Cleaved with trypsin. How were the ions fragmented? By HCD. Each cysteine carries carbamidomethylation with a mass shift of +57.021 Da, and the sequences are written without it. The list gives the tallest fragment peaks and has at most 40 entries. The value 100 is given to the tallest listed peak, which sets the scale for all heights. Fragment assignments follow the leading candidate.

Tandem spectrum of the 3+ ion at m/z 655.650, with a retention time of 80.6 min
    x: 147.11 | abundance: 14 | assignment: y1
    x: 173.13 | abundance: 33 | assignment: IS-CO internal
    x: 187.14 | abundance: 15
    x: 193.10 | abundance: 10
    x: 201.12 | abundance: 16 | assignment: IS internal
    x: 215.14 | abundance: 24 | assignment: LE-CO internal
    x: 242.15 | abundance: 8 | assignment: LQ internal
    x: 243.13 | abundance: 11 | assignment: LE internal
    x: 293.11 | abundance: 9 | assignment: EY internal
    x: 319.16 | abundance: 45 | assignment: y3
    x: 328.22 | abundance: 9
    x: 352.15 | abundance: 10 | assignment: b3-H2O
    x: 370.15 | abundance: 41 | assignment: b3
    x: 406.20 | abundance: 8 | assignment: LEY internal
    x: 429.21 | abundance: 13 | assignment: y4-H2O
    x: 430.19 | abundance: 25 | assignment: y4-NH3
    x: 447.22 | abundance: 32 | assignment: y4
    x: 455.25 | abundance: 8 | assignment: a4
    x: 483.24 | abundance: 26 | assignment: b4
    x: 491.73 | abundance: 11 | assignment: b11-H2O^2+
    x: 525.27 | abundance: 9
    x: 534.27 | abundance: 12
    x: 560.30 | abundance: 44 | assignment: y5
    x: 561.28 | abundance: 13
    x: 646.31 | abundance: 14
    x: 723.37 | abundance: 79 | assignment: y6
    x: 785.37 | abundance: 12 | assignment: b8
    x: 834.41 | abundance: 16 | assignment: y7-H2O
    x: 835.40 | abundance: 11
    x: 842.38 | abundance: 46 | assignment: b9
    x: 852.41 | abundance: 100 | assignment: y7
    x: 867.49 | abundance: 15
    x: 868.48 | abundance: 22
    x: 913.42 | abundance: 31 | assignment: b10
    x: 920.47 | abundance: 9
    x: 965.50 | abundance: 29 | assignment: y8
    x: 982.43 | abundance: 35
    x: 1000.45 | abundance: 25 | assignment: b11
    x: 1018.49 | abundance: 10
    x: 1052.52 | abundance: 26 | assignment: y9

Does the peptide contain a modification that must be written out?
No, there is none to report.

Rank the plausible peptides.
MTHISTGGGASLEYLQGDK
Confidence: 99%